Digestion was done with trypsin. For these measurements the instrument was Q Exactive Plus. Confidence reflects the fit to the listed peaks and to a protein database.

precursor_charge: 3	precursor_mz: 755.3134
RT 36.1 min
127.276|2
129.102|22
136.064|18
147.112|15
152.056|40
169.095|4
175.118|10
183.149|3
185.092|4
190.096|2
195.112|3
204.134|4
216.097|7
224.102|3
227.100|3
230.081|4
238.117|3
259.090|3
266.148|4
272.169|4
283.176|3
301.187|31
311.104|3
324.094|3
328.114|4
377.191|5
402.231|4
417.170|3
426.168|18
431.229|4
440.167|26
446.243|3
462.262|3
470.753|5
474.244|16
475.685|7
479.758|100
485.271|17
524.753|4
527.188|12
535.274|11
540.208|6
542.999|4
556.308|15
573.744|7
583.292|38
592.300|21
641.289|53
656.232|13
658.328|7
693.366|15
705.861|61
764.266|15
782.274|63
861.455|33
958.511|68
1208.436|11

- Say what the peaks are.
  y1-H2O: 129.102
y1: 147.112
int PA: 169.095
int PS: 185.092
int PP: 195.112
y2: 204.134
int EP: 227.100
int EE: 259.090
int PPA: 266.148
y3-H2O: 283.176
y3: 301.187
int PAHA: 377.191
y9++: 431.229
b8-H3PO4++: 440.167
y10-H2O++: 470.753
int PPAHA: 474.244
b9-H3PO4++: 475.685
y10++: 479.758
y5: 485.271
b4: 527.188
y11-H2O++: 535.274
b10-H3PO4++: 540.208
y6: 556.308
b5: 656.232
y7: 693.366
b7-H3PO4: 782.274
y9: 861.455
y10: 958.511

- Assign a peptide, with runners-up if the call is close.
  [Acetyl]-MDHTEGS[Phospho]PAEEPPAHAPSPGK
Posterior probability: 99%

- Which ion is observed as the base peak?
  You are looking at y10++ at m/z 479.758, which corresponds to the last 10 residues (PPAHAPSPGK), charge 2+.